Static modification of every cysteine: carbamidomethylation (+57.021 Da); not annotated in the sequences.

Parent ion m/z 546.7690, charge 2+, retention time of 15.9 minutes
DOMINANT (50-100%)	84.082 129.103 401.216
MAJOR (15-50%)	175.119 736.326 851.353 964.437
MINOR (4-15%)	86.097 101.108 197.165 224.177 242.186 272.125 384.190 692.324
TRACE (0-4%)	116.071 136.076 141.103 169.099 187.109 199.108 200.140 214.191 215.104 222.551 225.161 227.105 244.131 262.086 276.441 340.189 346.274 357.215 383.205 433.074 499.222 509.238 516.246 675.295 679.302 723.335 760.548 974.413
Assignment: KLDGYDPER, confident, 99%
Modified residues: none; Elemental formula: C47H73N13O17; Calculated mass: 1091.5247 Da; Explained intensity: 73%; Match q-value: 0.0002; From protein: serine--tRNA ligase (SMACR_07013, A0A8S8ZA81); Stretches of unproven order: P7-E8
Identified fragments: 401.216 (y_3) | 84.082 (K-NH3 immonium) | 851.353 (y_7) | 175.119 (y_1) | 736.326 (y_6) | 964.437 (y_8) | 86.097 (L/I immonium) | 384.190 (y_3-NH3) | 692.324 (b_6) | 101.108 (a_1) | 242.186 (b_2) | 224.177 (b_2-H2O) | 199.108 (b_4-NH3^2) | 357.215 (b_3) | 214.191 (a_2) | 136.076 (Y immonium) | 516.246 (y_4) | 225.161 (b_2-NH3) | 383.205 (y_3-H2O) | 340.189 (b_3-NH3) | 675.295 (b_6-NH3) | 679.302 (y_5)

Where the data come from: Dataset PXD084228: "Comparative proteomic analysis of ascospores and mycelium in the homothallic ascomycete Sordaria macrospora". Organism(s): Sordaria macrospora. The sample: genotype: wild type; medium: SWG medium. Proteins were subjected to digestion with trypsin. For these measurements the instrument was Q Exactive HF and fragmentation was done by HCD.